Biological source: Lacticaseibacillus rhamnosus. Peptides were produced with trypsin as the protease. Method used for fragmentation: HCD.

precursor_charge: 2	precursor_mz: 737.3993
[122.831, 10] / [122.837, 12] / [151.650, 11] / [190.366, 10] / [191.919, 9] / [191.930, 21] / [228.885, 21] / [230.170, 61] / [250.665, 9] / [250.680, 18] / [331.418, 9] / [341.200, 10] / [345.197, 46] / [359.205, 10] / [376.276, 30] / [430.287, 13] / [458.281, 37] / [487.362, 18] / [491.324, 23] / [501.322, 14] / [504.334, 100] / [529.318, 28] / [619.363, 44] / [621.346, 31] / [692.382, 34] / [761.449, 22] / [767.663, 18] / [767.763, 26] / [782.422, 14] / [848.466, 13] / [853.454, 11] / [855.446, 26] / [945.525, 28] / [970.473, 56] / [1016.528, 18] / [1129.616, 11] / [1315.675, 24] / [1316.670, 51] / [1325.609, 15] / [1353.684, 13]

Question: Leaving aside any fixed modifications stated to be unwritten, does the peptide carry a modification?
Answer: Yes. Mods: a TMT 6/10/11-plex tag on the N-terminus, deamidation on N6 and a TMT 6/10/11-plex tag on K9.

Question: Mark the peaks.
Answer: 376.276 -> y1 +K[TMT6plex], 504.334 -> y3 +GA, 619.363 -> y4 +N[Deamidated], 782.422 -> y5 +Y, 853.454 -> y6 +A, 1016.528 -> y7 +Y, 1129.616 -> y8 +I, 345.197 -> b1 +[TMT6plex]-D, 458.281 -> b2 +I, 621.346 -> b3 +Y, 692.382 -> b4 +A, 855.446 -> b5 +Y, 970.473 -> b6 +N[Deamidated], 430.287 -> a2, 230.170 -> tag ion

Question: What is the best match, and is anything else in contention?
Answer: [TMT6plex]-DIYAYN[Deamidated]GAK[TMT6plex] (confidence 90%)

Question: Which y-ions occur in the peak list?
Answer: y1, y3, y4, y5, y6, y7 and y8.